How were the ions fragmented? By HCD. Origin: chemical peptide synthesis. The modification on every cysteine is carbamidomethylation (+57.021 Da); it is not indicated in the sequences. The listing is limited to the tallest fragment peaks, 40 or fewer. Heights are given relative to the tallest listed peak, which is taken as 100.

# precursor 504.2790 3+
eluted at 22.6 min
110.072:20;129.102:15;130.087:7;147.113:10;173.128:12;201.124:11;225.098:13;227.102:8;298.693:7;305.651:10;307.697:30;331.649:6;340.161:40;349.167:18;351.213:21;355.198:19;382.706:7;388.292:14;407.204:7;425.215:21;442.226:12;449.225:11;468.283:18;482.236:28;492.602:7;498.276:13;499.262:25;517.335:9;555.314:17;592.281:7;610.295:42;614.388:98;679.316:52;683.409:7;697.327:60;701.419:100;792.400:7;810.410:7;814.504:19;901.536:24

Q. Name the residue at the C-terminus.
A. Lysine, i.e. K.

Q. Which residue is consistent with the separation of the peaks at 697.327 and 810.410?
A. The difference is 113.083, which corresponds to leucine or isoleucine (L/I), residue mass 113.084.

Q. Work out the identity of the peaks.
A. 110.072 -> imm H, 129.102 -> y_1-H2O, 130.087 -> y_1-NH3, 147.113 -> y_1, 173.128 -> internal SL-CO, 201.124 -> internal SL, 225.098 -> b_2, 227.102 -> internal PE, 298.693 -> y_5-H2O^2, 305.651 -> b_6^2, 307.697 -> y_5^2, 340.161 -> b_7-H2O^2, 349.167 -> b_7^2, 351.213 -> y_6^2, 355.198 -> internal PEK, 388.292 -> y_3, 407.204 -> b_4-H2O, 425.215 -> b_4, 442.226 -> internal SPEK, 449.225 -> b_9^2, 468.283 -> internal PEKI, 482.236 -> b_5, 498.276 -> precursor-H2O^3, 517.335 -> y_4, 592.281 -> b_6-H2O, 610.295 -> b_6, 614.388 -> y_5, 679.316 -> b_7-H2O, 683.409 -> y_6-H2O, 697.327 -> b_7, 701.419 -> y_6, 792.400 -> b_8-H2O, 810.410 -> b_8, 814.504 -> y_7, 901.536 -> y_8

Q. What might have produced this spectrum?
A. HSSLGQSLSPEKIK (99%)